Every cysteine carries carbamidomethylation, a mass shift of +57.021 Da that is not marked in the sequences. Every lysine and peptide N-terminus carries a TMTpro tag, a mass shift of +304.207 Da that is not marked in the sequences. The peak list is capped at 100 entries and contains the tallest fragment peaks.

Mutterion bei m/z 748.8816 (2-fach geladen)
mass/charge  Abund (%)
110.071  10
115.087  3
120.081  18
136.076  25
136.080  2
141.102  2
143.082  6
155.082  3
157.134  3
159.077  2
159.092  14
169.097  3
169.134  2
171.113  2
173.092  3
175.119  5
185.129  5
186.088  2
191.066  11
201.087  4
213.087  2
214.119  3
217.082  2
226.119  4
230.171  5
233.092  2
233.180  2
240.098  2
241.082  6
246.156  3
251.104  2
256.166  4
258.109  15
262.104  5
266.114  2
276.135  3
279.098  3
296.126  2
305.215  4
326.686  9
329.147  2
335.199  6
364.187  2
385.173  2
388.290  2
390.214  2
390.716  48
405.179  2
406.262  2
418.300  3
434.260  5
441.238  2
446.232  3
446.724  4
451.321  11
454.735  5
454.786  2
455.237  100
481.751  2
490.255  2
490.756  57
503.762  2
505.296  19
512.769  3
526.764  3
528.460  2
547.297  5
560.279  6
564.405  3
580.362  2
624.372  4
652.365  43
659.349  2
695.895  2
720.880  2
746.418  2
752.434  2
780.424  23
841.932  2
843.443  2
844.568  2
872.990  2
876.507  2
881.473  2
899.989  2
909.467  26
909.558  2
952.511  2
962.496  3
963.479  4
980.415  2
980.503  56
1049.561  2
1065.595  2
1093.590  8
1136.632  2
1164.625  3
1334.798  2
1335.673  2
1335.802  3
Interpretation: EAFQEALAAAGD, 99%
Modified residues: only the fixed ones
Molecular formula: C59[13C]7H102N14[15N]2O23
Precursor mass error: +0.5 ppm
Share of listed intensity explained: 35%
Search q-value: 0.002
Source protein: Thioredoxin (Txn, P10639)
Position in protein: 9-20
Protein's organism: Mus musculus
Cleavage: one end was not made by the enzyme
Marked peaks: y2 (191.066), y3 (262.104), b1 (434.260), b2 (505.296), b3 (652.365), b4 (780.424), b5 (909.467), b6 (980.503), b7 (1093.590), b8 (1164.625), b6-H2O (962.496), b6-NH3 (963.479), a1 (406.262), a3 (624.372), a4 (752.434), a5 (881.473), a6 (952.511), a7 (1065.595), a8 (1136.632), internal AAA (214.119), internal ALA (256.166), internal QEA (329.147), internal FQE (405.179), immonium F (120.081), cleaved tag (305.215)

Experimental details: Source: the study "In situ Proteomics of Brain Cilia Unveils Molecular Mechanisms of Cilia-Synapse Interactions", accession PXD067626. The sample was obtained from Mus musculus. The sample: extract: streptavidin-enriched biotinylated proteins; fraction: fraction 5. The digestion used trypsin. The data were collected using HCD fragmentation.